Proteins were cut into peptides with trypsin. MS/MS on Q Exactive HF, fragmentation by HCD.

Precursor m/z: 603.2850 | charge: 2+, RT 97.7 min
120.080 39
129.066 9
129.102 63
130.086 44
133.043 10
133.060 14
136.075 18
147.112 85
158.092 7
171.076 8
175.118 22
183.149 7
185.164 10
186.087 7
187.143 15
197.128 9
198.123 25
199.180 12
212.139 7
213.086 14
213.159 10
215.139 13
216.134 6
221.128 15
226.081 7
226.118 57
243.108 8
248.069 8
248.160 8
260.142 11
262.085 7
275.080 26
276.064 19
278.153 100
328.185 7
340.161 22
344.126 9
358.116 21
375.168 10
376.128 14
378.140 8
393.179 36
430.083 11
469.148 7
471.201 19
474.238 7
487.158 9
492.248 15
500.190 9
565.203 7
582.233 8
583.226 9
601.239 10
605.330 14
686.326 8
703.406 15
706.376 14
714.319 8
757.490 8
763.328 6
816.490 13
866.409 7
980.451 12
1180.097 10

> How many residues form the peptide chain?
10 residues long.

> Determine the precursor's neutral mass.
The neutral mass is 1204.555 Da, from (m/z − 1.00728) × 2.

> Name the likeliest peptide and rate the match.
PQNC(+57.02)TLVDMK
Certainty: 99%
Also possible: none in contention

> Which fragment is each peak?
129.102 is y1-H2O, 130.086 is y1-NH3, 133.043 is immonium C(cam), 147.112 is y1, 185.164 is int(LV-CO), 187.143 is int(TL-CO), 197.128 is int(TL-H2O), 198.123 is a2, 213.159 is int(LV), 215.139 is int(TL), 226.118 is b2, 243.108 is int(QN), 260.142 is y2-H2O, 262.085 is int(C(+57.02)T), 275.080 is int(NC(+57.02)), 278.153 is y2, 328.185 is int(LVD), 340.161 is b3, 358.116 is int(NC(+57.02)T-H2O), 375.168 is y3-H2O, 376.128 is int(NC(+57.02)T), 393.179 is y3, 474.238 is y4-H2O, 492.248 is y4, 500.190 is b4, 583.226 is b5-H2O, 601.239 is b5, 605.330 is y5, 686.326 is a6, 706.376 is y6, 714.319 is b6, 866.409 is y7, 980.451 is y8

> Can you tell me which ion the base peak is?
The identity of the m/z 278.153 peak is y2: the last 2 residues (MK), charge 1+.

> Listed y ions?
y1, y2, y3, y4, y5, y6, y7 and y8.

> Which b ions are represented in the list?
b2, b3, b4, b5 and b6.

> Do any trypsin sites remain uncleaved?
Missed sites: 0.